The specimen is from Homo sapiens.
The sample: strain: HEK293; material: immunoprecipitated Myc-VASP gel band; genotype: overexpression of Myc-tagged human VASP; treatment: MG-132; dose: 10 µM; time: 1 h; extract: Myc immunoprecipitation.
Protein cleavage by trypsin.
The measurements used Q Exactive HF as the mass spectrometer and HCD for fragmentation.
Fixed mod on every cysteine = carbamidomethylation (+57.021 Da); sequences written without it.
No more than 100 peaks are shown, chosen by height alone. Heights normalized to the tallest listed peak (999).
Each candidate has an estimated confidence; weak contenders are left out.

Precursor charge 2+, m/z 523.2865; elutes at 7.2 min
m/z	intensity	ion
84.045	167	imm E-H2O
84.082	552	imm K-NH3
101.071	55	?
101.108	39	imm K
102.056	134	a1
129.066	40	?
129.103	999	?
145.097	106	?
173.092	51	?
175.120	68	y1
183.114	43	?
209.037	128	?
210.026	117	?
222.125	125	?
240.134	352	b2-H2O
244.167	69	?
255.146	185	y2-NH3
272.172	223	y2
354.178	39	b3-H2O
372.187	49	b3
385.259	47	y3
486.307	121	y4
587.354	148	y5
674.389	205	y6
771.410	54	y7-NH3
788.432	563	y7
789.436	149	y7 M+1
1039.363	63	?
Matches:
1. EKNSTTLPR | firm, 99%
Mods: none; Molecular formula: C43H76N14O16; Monoisotopic mass: 1044.5564 Da; Mass error: +2.0 ppm; From protein: Vasodilator-stimulated phosphoprotein (VASP, P50552); Protein positions: 311-319; Taxon: Homo sapiens; Cleavage: one end was not made by the enzyme